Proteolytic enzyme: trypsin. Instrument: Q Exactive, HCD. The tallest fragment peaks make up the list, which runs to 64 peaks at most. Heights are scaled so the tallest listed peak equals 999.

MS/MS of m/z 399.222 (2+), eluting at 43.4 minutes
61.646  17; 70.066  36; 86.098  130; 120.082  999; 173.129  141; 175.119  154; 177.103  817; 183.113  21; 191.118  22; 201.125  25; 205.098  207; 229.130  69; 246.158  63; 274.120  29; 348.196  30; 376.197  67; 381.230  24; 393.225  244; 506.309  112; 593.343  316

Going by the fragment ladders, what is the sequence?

The neutral mass calculated from the precursor m/z 399.222 and charge 2+ is 796.429 Da.

y ions, from the C-terminus, starting at water plus a proton (19.018):
y1 175.119: +156.101 = R
y2 246.158: +71.039 = A
y3 393.225: +147.067 = F
y4 506.309: +113.084 = L/I
y5 593.343: +87.034 = S
How far from the last y ion to MH+? 204.09 = a gap consistent with F + G

Sequence with mass gaps: (204.09 Da)SLFAR. L is written for L/I.

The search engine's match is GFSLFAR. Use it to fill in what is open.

GF accounts for the 204.09 gap (calc. 204.090).
Its calculated mass is 796.423 Da, and the precursor gives 796.429.

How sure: 99%
Labelled peaks: 175.12 y1; 246.16 y2; 393.23 y3; 506.31 y4; 593.34 y5; 205.10 b2; 229.13 y2-NH3; 376.20 y3-NH3; 274.12 b3-H2O; 177.10 a2; 173.13 internal-SL-CO; 183.11 internal-SL-H2O; 201.13 internal-SL; 86.10 imm(L/I); 120.08 imm(F)